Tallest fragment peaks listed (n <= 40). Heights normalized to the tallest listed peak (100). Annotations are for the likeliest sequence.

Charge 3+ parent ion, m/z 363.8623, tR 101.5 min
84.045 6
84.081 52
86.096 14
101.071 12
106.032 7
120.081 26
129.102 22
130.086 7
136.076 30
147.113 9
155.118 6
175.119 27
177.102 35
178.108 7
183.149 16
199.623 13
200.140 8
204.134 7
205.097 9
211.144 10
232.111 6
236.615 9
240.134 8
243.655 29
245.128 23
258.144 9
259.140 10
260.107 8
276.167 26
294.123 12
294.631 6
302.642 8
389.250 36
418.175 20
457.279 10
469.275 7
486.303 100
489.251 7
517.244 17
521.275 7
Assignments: 175.119 is y1+ +R, 276.167 is y2+ +T, 389.250 is y3+ +L, 486.303 is y4+ +P, 243.655 is y4++, 258.144 is b2+ +KE, 418.175 is b3+ +C(cam), 517.244 is b4+ +V, 302.642 is b5++ +S, 259.140 is y2-NH3+, 469.275 is y4-NH3+, 240.134 is b2-H2O+, 489.251 is a4+, 183.149 is internal PL-CO, 211.144 is internal PL, 232.111 is internal C(cam)V-CO, 260.107 is internal C(cam)V, 84.045 is immonium E-H2O, 84.081 is immonium K-NH3, 86.096 is immonium L/I
Peptide: KEC(cam)VSPLTR
Est. probability: 0.50
Close rivals: KEC(cam)VSPITR, probability 0.50
These differ only by I and L, which have the same mass.
Precursor neutral mass: 1088.565 Da

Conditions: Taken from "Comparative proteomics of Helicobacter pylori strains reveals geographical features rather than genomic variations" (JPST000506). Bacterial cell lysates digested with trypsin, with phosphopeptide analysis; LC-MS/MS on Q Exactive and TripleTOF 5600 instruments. For digestion, trypsin was used.